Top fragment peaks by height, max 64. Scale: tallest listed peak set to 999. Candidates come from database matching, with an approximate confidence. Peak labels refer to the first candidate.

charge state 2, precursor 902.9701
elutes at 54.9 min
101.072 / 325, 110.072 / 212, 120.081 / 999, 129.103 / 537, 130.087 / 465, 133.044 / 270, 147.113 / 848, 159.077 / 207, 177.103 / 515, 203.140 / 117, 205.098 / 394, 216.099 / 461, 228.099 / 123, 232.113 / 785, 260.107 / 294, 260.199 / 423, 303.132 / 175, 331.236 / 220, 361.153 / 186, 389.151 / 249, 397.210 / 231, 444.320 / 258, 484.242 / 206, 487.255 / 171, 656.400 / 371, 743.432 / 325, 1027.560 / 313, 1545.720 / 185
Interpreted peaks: 147.113 y1 | 260.199 y2 | 331.236 y3 | 444.320 y4 | 656.400 y6 | 743.432 y7 | 1027.560 y9 | 205.098 b2 | 129.103 y1-H2O | 130.087 y1-NH3 | 361.153 b4-H2O | 177.103 a2 | 159.077 int. SA | 216.099 int. SQ | 397.210 int. PDLA | 101.072 imm Q | 110.072 imm H | 120.081 imm F
What it could be:
  GFSSASQIFHSPDLAIK | 0.99
Modified residues: none
Mass error: +5.6 ppm
Share of listed intensity explained: 74%
Cleavages seen: 8 of 16
From protein: Serpin family G member 1 (SERPING1, F7CZW9)
Residues: 285-301
Order not fixed by the main ion series: G1-F2, S3-I8, F9-H10, P12-D13

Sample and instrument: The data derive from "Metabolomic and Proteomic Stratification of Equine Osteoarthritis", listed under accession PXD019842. Species of origin: Equus caballus. Experimental condition: material: synovial fluid; extract: ProteoMiner depleted. Protease: trypsin. Which instrument? Q Exactive.